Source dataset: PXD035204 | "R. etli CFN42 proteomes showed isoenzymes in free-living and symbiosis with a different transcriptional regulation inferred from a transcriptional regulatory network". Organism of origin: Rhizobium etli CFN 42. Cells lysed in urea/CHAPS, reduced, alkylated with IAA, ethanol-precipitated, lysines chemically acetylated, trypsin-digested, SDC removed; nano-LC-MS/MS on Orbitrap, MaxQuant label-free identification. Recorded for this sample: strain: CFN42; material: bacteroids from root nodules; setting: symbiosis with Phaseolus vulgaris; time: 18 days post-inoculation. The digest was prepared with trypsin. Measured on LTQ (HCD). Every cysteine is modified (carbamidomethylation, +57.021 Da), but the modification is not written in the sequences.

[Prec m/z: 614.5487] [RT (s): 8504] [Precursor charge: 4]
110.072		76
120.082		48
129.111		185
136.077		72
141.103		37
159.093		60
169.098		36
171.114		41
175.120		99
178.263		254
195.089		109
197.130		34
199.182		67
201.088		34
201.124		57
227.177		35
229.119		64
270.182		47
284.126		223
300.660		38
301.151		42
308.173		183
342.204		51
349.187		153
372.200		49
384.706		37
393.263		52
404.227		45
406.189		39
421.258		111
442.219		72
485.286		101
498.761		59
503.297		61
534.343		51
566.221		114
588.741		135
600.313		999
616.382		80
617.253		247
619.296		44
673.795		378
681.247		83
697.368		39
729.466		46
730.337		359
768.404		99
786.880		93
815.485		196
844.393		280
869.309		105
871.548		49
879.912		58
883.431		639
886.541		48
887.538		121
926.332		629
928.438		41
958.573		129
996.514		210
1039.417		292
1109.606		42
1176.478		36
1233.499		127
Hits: {"RQSLDPADLLIGHIGGMDCCAR": 0.99}
Modifications: only the fixed ones; Protein's organism: Rhizobium etli; Observed mass: 2454.166 Da; Residues whose order the peaks leave open: R1-S3, G16-M17, C20-A21
Fragment ions: 110.07: imm. H; 141.10: internal PA-CO; 169.10: internal PA; 171.11: internal IG; 175.12: y1; 195.09: internal GH; 199.18: internal LL-CO; 201.12: internal SL; 227.18: internal LL; 229.12: internal LD; 284.13: internal DPA; 300.66: b5++; 308.17: internal IGH; 342.20: internal DLL; 349.19: b6++; 372.20: b3; 384.71: b7++; 406.19: y3; 421.26: internal LIGH; 442.22: b8++; 485.29: b4; 498.76: b9++; 566.22: y4; 588.74: y10++; 600.31: b5; 617.25: y11++; 619.30: y17+++; 673.80: y12++; 681.25: y5; 697.37: b6; 730.34: y13++; 768.40: b7; 786.88: y14++; 844.39: y15++; 869.31: y7; 879.91: y16++; 883.43: b8; 926.33: y8; 928.44: y17++; 996.51: b9; 1039.42: y9; 1109.61: b10; 1176.48: y10; 1233.50: y11